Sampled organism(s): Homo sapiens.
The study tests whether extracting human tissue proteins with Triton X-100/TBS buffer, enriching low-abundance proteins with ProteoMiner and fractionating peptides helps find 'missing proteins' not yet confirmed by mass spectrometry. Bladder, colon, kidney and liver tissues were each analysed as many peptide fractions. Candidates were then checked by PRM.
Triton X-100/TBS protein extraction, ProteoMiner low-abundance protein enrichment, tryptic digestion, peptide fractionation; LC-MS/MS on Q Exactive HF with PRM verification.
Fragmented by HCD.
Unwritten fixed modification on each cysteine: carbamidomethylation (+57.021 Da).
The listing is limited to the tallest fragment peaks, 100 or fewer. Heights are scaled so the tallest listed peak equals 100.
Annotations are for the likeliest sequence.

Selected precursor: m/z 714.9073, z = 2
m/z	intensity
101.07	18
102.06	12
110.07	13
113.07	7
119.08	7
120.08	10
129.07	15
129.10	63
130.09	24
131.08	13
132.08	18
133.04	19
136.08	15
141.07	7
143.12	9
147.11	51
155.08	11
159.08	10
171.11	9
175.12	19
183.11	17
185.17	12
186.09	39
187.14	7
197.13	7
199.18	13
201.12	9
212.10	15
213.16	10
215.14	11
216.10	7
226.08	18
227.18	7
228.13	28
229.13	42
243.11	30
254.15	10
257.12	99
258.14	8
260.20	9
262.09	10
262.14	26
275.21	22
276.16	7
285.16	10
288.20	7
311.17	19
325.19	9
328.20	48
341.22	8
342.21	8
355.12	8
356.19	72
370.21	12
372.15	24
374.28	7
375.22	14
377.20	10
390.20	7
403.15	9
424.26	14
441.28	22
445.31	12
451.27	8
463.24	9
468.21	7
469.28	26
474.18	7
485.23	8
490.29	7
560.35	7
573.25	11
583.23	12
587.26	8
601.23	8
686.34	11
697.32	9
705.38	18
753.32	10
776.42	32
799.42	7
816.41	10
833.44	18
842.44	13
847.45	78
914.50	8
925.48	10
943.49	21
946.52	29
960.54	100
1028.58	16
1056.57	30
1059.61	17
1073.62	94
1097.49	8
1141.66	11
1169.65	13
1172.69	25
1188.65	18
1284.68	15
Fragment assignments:
101.07: a2
102.06: Imm-E
129.07: b2
129.10: y1-H2O
130.09: y1-NH3
131.08: int AS-CO
141.07: int AS-H2O
143.12: int AV-CO
147.11: y1
159.08: int AS
171.11: int AV
185.17: int VI-CO
186.09: b3
199.18: int II-CO
213.16: int VI
227.18: int II
228.13: int GAV
229.13: a4
257.12: b4
275.21: y2
328.20: a5
341.22: int GAVI
356.19: b5
374.28: y3
403.15: int ASED
441.28: a6
445.31: y4
451.27: b6-H2O
469.28: b6
560.35: y5
776.42: y7
847.45: y8
960.54: y9
1073.62: y10
1172.69: y11
Candidate: GAGAVIIASEDAVKK - confident
PTMs: none
Chemical formula: C62H109N17O21
Share of listed intensity explained: 56%
Bonds covered: 12 of 14
Protein match: 3-ketoacyl-CoA thiolase, mitochondrial (ACAA2, P42765)
Residues the ladder does not order: G1-A2, S9-E10